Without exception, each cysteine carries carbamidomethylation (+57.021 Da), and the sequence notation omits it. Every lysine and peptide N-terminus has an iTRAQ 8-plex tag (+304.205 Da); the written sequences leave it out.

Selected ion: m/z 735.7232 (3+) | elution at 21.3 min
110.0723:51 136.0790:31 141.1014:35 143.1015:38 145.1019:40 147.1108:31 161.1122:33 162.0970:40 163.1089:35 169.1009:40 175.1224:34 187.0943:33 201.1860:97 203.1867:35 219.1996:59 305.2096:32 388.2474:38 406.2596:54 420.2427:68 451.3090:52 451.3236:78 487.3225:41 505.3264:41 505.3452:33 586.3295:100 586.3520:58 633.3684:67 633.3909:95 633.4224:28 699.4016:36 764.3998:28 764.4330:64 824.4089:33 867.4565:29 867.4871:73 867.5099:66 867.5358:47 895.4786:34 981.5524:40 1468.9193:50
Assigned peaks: y1 at 175.12, b1 at 406.26, b2-H2O at 487.32, b2 at 505.33, y5 at 586.33, b3 at 633.39, y6 at 699.40, b4 at 764.43, y8 at 867.51, b5 at 895.48, y9 at 981.55
Proposed sequence: TVQMMNAGSNPALPQVSR [99%]
Mods: only the fixed ones
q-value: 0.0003
Protein: Zinc finger CCCH domain-containing protein (Ahy_B09g099446, A0A444XUN6)
Taxon: Arachis hypogaea

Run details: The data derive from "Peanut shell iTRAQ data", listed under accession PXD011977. Organism(s): Arachis hypogaea. Sample details: run type: fraction series; material: shell; extract: high-pH reversed-phase peptide fraction; itraq channels: mixed treatment conditions. The digest was prepared with trypsin. MS instrument: TripleTOF 5600.